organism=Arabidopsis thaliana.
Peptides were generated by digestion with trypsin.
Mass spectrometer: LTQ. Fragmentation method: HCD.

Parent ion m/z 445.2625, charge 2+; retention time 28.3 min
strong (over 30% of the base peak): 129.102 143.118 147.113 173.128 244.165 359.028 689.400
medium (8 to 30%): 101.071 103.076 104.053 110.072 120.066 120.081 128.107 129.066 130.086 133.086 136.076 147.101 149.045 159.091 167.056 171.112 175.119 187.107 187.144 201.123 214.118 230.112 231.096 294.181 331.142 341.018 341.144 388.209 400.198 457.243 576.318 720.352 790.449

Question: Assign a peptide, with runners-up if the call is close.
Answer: VTLGC(cam)LVK (confidence 98%)

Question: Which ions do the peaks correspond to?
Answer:
147.11  y1
576.32  y5
689.40  y6
790.45  y7
201.12  b2
129.10  y1-H2O
130.09  y1-NH3
173.13  a2
331.14  int. LGC(cam)

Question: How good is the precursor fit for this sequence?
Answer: Since the calculated m/z is 445.2624, the error works out to +0.2 ppm.